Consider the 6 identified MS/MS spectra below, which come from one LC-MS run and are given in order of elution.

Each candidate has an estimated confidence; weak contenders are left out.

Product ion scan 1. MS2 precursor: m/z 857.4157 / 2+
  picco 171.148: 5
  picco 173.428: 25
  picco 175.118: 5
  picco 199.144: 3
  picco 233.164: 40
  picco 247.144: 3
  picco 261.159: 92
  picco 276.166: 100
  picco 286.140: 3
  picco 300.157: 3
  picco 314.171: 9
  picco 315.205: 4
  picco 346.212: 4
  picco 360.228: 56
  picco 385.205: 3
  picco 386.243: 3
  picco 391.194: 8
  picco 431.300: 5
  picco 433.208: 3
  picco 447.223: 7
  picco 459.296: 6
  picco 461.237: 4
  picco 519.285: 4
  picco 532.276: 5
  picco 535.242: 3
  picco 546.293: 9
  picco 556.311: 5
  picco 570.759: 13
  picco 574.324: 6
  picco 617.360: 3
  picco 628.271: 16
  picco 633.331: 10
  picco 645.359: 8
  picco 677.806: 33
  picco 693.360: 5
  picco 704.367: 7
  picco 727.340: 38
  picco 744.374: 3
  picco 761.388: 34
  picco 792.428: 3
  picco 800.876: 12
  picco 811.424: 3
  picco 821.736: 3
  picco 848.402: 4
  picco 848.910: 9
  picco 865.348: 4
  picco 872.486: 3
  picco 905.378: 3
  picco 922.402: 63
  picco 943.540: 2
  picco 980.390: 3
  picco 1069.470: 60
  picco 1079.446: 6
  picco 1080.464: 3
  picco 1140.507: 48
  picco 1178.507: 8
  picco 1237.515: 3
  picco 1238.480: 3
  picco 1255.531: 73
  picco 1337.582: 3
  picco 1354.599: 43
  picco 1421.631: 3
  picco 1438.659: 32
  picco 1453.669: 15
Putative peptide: LFVVDAFC[+58.0055]GANKDTR (90%)
Measured neutral mass: 1712.817 Da
Matched peaks:
  picco 171.148: 5 int(VV-CO)
  picco 173.428: 25 unassigned
  picco 175.118: 5 y1
  picco 199.144: 3 int(VV)
  picco 233.164: 40 a2
  picco 247.144: 3 int(FV)
  picco 261.159: 92 b2
  picco 276.166: 100 y2
  picco 286.140: 3 int(VDA)
  picco 300.157: 3 unassigned
  picco 314.171: 9 int(VVD)
  picco 315.205: 4 unassigned
  picco 346.212: 4 int(FVV)
  picco 360.228: 56 b3
  picco 385.205: 3 int(VVDA)
  picco 386.243: 3 unassigned
  picco 391.194: 8 y3
  picco 431.300: 5 a4
  picco 433.208: 3 int(VDAF)
  picco 447.223: 7 unassigned
  picco 459.296: 6 b4
  picco 461.237: 4 int(FVVD)
  picco 519.285: 4 y4
  picco 532.276: 5 unassigned
  picco 535.242: 3 y9^2
  picco 546.293: 9 unassigned
  picco 556.311: 5 b5-H2O
  picco 570.759: 13 y10^2
  picco 574.324: 6 b5
  picco 617.360: 3 a6
  picco 628.271: 16 y11^2
  picco 633.331: 10 y5
  picco 645.359: 8 b6
  picco 677.806: 33 y12^2
  picco 693.360: 5 unassigned
  picco 704.367: 7 y6
  picco 727.340: 38 y13^2
  picco 744.374: 3 unassigned
  picco 761.388: 34 y7
  picco 792.428: 3 b7
  picco 800.876: 12 y14^2
  picco 811.424: 3 unassigned
  picco 821.736: 3 unassigned
  picco 848.402: 4 prec-H2O^2
  picco 848.910: 9 prec-NH3^2
  picco 865.348: 4 unassigned
  picco 872.486: 3 unassigned
  picco 905.378: 3 y8-NH3
  picco 922.402: 63 y8
  picco 943.540: 2 unassigned
  picco 980.390: 3 unassigned
  picco 1069.470: 60 y9
  picco 1079.446: 6 unassigned
  picco 1080.464: 3 unassigned
  picco 1140.507: 48 y10
  picco 1178.507: 8 b11-NH3
  picco 1237.515: 3 y11-H2O
  picco 1238.480: 3 unassigned
  picco 1255.531: 73 y11
  picco 1337.582: 3 y12-NH3
  picco 1354.599: 43 y12
  picco 1421.631: 3 b13-NH3
  picco 1438.659: 32 b13
  picco 1453.669: 15 y13

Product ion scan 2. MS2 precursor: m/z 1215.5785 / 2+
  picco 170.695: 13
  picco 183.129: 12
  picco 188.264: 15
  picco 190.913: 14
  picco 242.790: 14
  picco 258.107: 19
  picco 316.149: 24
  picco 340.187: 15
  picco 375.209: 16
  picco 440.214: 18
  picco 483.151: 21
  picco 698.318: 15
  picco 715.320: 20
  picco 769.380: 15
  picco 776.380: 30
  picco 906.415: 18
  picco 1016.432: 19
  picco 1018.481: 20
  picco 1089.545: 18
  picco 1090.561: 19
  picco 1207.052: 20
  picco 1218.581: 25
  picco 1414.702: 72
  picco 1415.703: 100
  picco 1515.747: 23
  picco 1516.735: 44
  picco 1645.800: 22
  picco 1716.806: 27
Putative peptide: TVDAAQEAETPVEALESGAADVEK (90%)
Theoretical neutral mass: 2429.1446 Da
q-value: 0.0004
Measured neutral mass: 2429.142 Da
Matched peaks:
  picco 170.695: 13 unassigned
  picco 183.129: 12 unassigned
  picco 188.264: 15 unassigned
  picco 190.913: 14 unassigned
  picco 242.790: 14 unassigned
  picco 258.107: 19 int(DAA)
  picco 316.149: 24 b3
  picco 340.187: 15 unassigned
  picco 375.209: 16 unassigned
  picco 440.214: 18 b5-H2O
  picco 483.151: 21 unassigned
  picco 698.318: 15 unassigned
  picco 715.320: 20 b7
  picco 769.380: 15 unassigned
  picco 776.380: 30 y8
  picco 906.415: 18 unassigned
  picco 1016.432: 19 unassigned
  picco 1018.481: 20 unassigned
  picco 1089.545: 18 y11
  picco 1090.561: 19 unassigned
  picco 1207.052: 20 prec-NH3^2
  picco 1218.581: 25 y12
  picco 1414.702: 72 y14
  picco 1415.703: 100 y14 isotope
  picco 1515.747: 23 y15
  picco 1516.735: 44 unassigned
  picco 1645.800: 22 unassigned
  picco 1716.806: 27 unassigned

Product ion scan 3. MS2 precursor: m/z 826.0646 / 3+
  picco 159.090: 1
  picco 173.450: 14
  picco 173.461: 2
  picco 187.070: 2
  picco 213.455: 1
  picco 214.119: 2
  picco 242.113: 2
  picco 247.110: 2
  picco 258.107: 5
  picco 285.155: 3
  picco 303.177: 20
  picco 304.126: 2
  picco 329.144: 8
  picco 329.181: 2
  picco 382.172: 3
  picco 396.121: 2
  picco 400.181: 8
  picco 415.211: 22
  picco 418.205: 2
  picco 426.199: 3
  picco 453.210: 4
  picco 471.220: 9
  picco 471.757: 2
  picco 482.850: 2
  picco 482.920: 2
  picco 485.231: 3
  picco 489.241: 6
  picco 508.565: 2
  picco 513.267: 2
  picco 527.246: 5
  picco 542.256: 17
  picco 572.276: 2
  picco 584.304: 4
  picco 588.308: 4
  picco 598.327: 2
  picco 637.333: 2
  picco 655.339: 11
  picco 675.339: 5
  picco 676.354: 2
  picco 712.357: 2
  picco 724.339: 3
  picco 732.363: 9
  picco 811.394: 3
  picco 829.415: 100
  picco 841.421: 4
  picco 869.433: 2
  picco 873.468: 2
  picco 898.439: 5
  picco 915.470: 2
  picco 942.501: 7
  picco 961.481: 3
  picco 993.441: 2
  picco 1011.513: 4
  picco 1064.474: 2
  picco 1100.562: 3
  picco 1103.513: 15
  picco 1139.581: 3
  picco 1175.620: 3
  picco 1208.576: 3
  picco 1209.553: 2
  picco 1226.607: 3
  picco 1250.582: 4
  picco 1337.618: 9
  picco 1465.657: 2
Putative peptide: AADAAAAIGEGLQSFC[+58.0055]IPGSVADQR (90%)
Measured neutral mass: 2475.172 Da
Matched peaks:
  picco 159.090: 1 unassigned
  picco 173.450: 14 unassigned
  picco 173.461: 2 unassigned
  picco 187.070: 2 int(AD)
  picco 213.455: 1 unassigned
  picco 214.119: 2 int(AAA)
  picco 242.113: 2 int(PGS)
  picco 247.110: 2 unassigned
  picco 258.107: 5 b3
  picco 285.155: 3 int(AAAA)
  picco 303.177: 20 y2
  picco 304.126: 2 unassigned
  picco 329.144: 8 b4
  picco 329.181: 2 int(LQS)
  picco 382.172: 3 b5-H2O
  picco 396.121: 2 int(SFC[+58.0055])
  picco 400.181: 8 b5
  picco 415.211: 22 y8^2
  picco 418.205: 2 y3
  picco 426.199: 3 unassigned
  picco 453.210: 4 b6-H2O
  picco 471.220: 9 b6
  picco 471.757: 2 y9^2
  picco 482.850: 2 unassigned
  picco 482.920: 2 unassigned
  picco 485.231: 3 unassigned
  picco 489.241: 6 y4
  picco 508.565: 2 unassigned
  picco 513.267: 2 unassigned
  picco 527.246: 5 int(PGSVAD)
  picco 542.256: 17 b7
  picco 572.276: 2 unassigned
  picco 584.304: 4 unassigned
  picco 588.308: 4 y5
  picco 598.327: 2 unassigned
  picco 637.333: 2 b8-H2O
  picco 655.339: 11 b8
  picco 675.339: 5 y6
  picco 676.354: 2 unassigned
  picco 712.357: 2 b9
  picco 724.339: 3 y13-H2O^2
  picco 732.363: 9 y7
  picco 811.394: 3 y8-H2O
  picco 829.415: 100 y8
  picco 841.421: 4 unassigned
  picco 869.433: 2 unassigned
  picco 873.468: 2 unassigned
  picco 898.439: 5 b11
  picco 915.470: 2 unassigned
  picco 942.501: 7 y9
  picco 961.481: 3 unassigned
  picco 993.441: 2 unassigned
  picco 1011.513: 4 b12
  picco 1064.474: 2 unassigned
  picco 1100.562: 3 unassigned
  picco 1103.513: 15 y10
  picco 1139.581: 3 b13
  picco 1175.620: 3 unassigned
  picco 1208.576: 3 b14-H2O
  picco 1209.553: 2 b14-NH3
  picco 1226.607: 3 b14
  picco 1250.582: 4 y11
  picco 1337.618: 9 y12
  picco 1465.657: 2 y13

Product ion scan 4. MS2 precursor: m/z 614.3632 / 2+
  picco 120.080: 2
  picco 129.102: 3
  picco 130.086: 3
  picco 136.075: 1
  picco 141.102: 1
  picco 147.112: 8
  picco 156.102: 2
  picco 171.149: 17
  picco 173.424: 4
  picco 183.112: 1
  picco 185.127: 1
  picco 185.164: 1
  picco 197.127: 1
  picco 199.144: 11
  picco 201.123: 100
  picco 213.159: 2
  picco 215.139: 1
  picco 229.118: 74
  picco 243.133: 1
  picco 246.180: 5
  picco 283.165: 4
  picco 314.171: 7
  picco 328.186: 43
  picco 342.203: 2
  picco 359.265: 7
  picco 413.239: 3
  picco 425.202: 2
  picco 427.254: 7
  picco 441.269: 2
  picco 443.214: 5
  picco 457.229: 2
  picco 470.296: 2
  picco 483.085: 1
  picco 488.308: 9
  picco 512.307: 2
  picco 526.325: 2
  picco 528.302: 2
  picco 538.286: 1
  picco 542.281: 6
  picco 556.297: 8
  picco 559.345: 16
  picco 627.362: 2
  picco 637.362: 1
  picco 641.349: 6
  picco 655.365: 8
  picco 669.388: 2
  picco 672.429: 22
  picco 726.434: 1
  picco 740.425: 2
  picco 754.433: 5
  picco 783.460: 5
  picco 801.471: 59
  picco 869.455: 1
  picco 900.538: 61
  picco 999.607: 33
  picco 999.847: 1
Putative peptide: DIVVEIAELVK (99%)
Theoretical neutral mass: 1226.7122 Da
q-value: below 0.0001
Measured neutral mass: 1226.712 Da
Matched peaks:
  picco 120.080: 2 unassigned
  picco 129.102: 3 y1-H2O
  picco 130.086: 3 y1-NH3
  picco 136.075: 1 unassigned
  picco 141.102: 1 unassigned
  picco 147.112: 8 y1
  picco 156.102: 2 unassigned
  picco 171.149: 17 int(VV-CO)
  picco 173.424: 4 unassigned
  picco 183.112: 1 unassigned
  picco 185.127: 1 int(IA)
  picco 185.164: 1 int(IV-CO)
  picco 197.127: 1 unassigned
  picco 199.144: 11 int(VV)
  picco 201.123: 100 a2
  picco 213.159: 2 int(IV)
  picco 215.139: 1 int(EI-CO)
  picco 229.118: 74 b2
  picco 243.133: 1 int(EI)
  picco 246.180: 5 y2
  picco 283.165: 4 unassigned
  picco 314.171: 7 int(EIA)
  picco 328.186: 43 b3
  picco 342.203: 2 int(VEI)
  picco 359.265: 7 y3
  picco 413.239: 3 int(VEIA)
  picco 425.202: 2 unassigned
  picco 427.254: 7 b4
  picco 441.269: 2 int(IVVE)
  picco 443.214: 5 int(EIAE)
  picco 457.229: 2 unassigned
  picco 470.296: 2 y4-H2O
  picco 483.085: 1 unassigned
  picco 488.308: 9 y4
  picco 512.307: 2 unassigned
  picco 526.325: 2 unassigned
  picco 528.302: 2 a5
  picco 538.286: 1 b5-H2O
  picco 542.281: 6 unassigned
  picco 556.297: 8 b5
  picco 559.345: 16 y5
  picco 627.362: 2 unassigned
  picco 637.362: 1 unassigned
  picco 641.349: 6 unassigned
  picco 655.365: 8 unassigned
  picco 669.388: 2 unassigned
  picco 672.429: 22 y6
  picco 726.434: 1 unassigned
  picco 740.425: 2 unassigned
  picco 754.433: 5 unassigned
  picco 783.460: 5 y7-H2O
  picco 801.471: 59 y7
  picco 869.455: 1 b8
  picco 900.538: 61 y8
  picco 999.607: 33 y9
  picco 999.847: 1 unassigned

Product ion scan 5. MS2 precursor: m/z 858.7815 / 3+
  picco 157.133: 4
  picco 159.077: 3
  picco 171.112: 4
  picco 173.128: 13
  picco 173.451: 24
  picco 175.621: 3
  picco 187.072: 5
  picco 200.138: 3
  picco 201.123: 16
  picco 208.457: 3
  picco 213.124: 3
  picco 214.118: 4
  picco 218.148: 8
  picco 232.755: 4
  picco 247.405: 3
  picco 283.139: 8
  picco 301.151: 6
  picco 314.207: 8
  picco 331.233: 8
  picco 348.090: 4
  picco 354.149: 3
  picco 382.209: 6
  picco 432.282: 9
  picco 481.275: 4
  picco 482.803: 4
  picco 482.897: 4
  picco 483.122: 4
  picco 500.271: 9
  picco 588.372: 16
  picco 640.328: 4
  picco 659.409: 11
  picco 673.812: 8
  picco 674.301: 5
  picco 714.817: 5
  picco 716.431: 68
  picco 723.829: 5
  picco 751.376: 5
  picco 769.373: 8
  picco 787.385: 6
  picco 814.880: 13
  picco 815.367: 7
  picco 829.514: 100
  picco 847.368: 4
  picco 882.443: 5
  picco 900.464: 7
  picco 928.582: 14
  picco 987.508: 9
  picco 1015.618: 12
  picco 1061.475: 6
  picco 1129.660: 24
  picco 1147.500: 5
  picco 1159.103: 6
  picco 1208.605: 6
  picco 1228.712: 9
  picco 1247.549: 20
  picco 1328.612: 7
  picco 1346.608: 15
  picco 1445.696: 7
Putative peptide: SIIGEGTEIC[+58.0055]GEVVNSVIGAGVTIAK (90%)
Measured neutral mass: 2573.323 Da
Matched peaks:
  picco 157.133: 4 unassigned
  picco 159.077: 3 int(GT)
  picco 171.112: 4 int(IG)
  picco 173.128: 13 a2
  picco 173.451: 24 unassigned
  picco 175.621: 3 unassigned
  picco 187.072: 5 int(GE)
  picco 200.138: 3 y2-H2O
  picco 201.123: 16 b2
  picco 208.457: 3 unassigned
  picco 213.124: 3 unassigned
  picco 214.118: 4 int(VN)
  picco 218.148: 8 y2
  picco 232.755: 4 unassigned
  picco 247.405: 3 unassigned
  picco 283.139: 8 int(VNS-H2O)
  picco 301.151: 6 int(VNS)
  picco 314.207: 8 b3
  picco 331.233: 8 y3
  picco 348.090: 4 unassigned
  picco 354.149: 3 unassigned
  picco 382.209: 6 unassigned
  picco 432.282: 9 y4
  picco 481.275: 4 unassigned
  picco 482.803: 4 unassigned
  picco 482.897: 4 unassigned
  picco 483.122: 4 unassigned
  picco 500.271: 9 b5
  picco 588.372: 16 y6
  picco 640.328: 4 b7-H2O
  picco 659.409: 11 y7
  picco 673.812: 8 unassigned
  picco 674.301: 5 unassigned
  picco 714.817: 5 unassigned
  picco 716.431: 68 y8
  picco 723.829: 5 unassigned
  picco 751.376: 5 unassigned
  picco 769.373: 8 b8-H2O
  picco 787.385: 6 b8
  picco 814.880: 13 unassigned
  picco 815.367: 7 unassigned
  picco 829.514: 100 y9
  picco 847.368: 4 unassigned
  picco 882.443: 5 b9-H2O
  picco 900.464: 7 b9
  picco 928.582: 14 y10
  picco 987.508: 9 unassigned
  picco 1015.618: 12 y11
  picco 1061.475: 6 b10
  picco 1129.660: 24 y12
  picco 1147.500: 5 unassigned
  picco 1159.103: 6 unassigned
  picco 1208.605: 6 unassigned
  picco 1228.712: 9 y13
  picco 1247.549: 20 b12
  picco 1328.612: 7 b13-H2O
  picco 1346.608: 15 b13
  picco 1445.696: 7 b14

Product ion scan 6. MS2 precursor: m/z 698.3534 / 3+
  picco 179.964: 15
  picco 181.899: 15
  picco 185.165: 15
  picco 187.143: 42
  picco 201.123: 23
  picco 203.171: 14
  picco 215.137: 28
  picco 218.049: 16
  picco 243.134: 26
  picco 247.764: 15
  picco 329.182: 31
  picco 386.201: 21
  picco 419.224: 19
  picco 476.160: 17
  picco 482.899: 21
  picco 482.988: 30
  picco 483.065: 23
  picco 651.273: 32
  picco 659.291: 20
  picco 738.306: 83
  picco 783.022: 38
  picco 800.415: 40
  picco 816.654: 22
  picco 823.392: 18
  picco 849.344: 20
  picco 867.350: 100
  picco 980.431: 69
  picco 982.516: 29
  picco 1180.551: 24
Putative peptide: LSNAVDTVISLIESC[+58.0055]AGSQK (90%)
Measured neutral mass: 2092.038 Da
Matched peaks:
  picco 179.964: 15 unassigned
  picco 181.899: 15 unassigned
  picco 185.165: 15 unassigned
  picco 187.143: 42 unassigned
  picco 201.123: 23 b2
  picco 203.171: 14 unassigned
  picco 215.137: 28 int(IE-CO)
  picco 218.049: 16 unassigned
  picco 243.134: 26 int(IE)
  picco 247.764: 15 unassigned
  picco 329.182: 31 unassigned
  picco 386.201: 21 b4
  picco 419.224: 19 y4
  picco 476.160: 17 unassigned
  picco 482.899: 21 unassigned
  picco 482.988: 30 unassigned
  picco 483.065: 23 unassigned
  picco 651.273: 32 y6
  picco 659.291: 20 unassigned
  picco 738.306: 83 y7
  picco 783.022: 38 unassigned
  picco 800.415: 40 b8
  picco 816.654: 22 unassigned
  picco 823.392: 18 unassigned
  picco 849.344: 20 y8-H2O
  picco 867.350: 100 y8
  picco 980.431: 69 y9
  picco 982.516: 29 b10-H2O
  picco 1180.551: 24 y11

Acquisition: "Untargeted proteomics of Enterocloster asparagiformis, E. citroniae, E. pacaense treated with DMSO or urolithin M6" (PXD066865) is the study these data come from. The sample: material: cell lysate; treatment: vehicle (DMSO); time: 4 h. Digestion: trypsin. Acquired on Orbitrap Fusion.